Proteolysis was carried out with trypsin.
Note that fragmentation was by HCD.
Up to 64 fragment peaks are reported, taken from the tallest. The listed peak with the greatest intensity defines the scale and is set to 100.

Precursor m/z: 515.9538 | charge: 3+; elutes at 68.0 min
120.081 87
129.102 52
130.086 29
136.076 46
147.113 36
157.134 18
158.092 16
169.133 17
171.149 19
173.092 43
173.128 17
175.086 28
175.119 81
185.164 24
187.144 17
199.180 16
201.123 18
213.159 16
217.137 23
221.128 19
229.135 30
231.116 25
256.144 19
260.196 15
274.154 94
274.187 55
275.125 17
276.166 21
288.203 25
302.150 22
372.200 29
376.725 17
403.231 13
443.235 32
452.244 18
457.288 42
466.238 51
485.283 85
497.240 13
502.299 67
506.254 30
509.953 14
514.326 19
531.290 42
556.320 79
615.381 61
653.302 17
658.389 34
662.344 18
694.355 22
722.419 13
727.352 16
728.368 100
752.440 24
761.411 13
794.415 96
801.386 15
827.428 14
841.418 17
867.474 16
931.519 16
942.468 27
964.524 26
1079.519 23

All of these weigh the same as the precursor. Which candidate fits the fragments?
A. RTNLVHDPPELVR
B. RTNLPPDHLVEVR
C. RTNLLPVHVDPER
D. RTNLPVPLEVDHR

Choose B, RTNLPPDHLVEVR.

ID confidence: confident
Peak identities: y1 at 175.119 | y2 at 274.187 | y3 at 403.231 | y4 at 502.299 | y5 at 615.381 | y6 at 752.440 | y6^2+ at 376.725 | y7 at 867.474 | y8 at 964.524 | y9^2+ at 531.290 | b3 at 372.200 | b4 at 485.283 | b7 at 794.415 | b8^2+ at 466.238 | y1-NH3 at 158.092 | a4 at 457.288 | precursor-H2O^3+ at 509.953